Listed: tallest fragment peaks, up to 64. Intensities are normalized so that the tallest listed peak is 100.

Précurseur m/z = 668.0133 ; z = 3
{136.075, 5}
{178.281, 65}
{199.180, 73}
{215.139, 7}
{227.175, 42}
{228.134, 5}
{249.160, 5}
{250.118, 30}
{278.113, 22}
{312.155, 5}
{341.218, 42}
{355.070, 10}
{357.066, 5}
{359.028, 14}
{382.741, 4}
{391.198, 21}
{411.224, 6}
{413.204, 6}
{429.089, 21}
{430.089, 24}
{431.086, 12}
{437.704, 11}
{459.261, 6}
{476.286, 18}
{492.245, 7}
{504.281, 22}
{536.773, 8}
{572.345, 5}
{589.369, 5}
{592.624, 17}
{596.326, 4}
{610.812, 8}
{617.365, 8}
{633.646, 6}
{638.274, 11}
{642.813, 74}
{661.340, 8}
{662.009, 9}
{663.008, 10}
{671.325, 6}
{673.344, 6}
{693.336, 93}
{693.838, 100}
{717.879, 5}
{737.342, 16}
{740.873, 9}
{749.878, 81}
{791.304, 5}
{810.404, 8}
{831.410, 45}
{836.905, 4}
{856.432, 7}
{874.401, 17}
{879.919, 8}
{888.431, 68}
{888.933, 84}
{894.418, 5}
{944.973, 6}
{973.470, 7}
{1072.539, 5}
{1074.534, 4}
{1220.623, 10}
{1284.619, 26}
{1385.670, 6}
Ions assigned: y_5 at 638.274 | y_6 at 737.342 | y_7 at 874.401 | y_7++ at 437.704 | y_8 at 973.470 | y_9 at 1072.539 | y_9++ at 536.773 | y_11 at 1284.619 | y_11++ at 642.813 | y_12 at 1385.670 | y_12++ at 693.336 | y_13++ at 749.878 | y_14++ at 831.410 | y_15++ at 888.431 | y_15+++ at 592.624 | y_16++ at 944.973 | b_2 at 227.175 | b_3 at 341.218 | b_4 at 504.281 | b_5 at 617.365 | y_6-CH4SO at 673.344 | y_7-CH4SO at 810.404 | y_11-CH4SO at 1220.623 | y_11-CH4SO++ at 610.812 | y_12-CH4SO++ at 661.340 | y_13-CH4SO++ at 717.879 | y_13-H2O++ at 740.873 | y_15-CH4SO++ at 856.432 | y_15-NH3++ at 879.919 | a_2 at 199.180 | a_4 at 476.286 | a_5 at 589.369 | precursor-H2O+++ at 662.009 | internal IT at 215.139 | internal LN at 228.134 | internal NY-CO at 250.118 | internal NY at 278.113 | internal PDV at 312.155 | internal LNY at 391.198 | internal PDVV at 411.224 | internal TPDV at 413.204 | internal NYIT at 492.245 | imm. Y at 136.075 | y_12++ 13C at 693.838 | y_15++ 13C at 888.933
Putative peptide: LLNYITPDVVHVMM(+15.99)QGR (60%) / LLNYITPDVVHVM(+15.99)MQGR (40%)
Source protein: Vegetative protein 296 (sufC, P80866)
Location: 209-225
Precursor neutral mass: 2001.018 Da

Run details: The sample material stems from Bacillus subtilis subsp. subtilis str. 168. The sample: strain: 168; material: cells, soluble proteome; treatment: in-cell crosslinking with DSSO; extract: crosslinked peptides enriched by cation exchange and size exclusion chromatography. Protein digestion was performed with trypsin. Measurements were performed with Orbitrap Fusion Lumos as the instrument.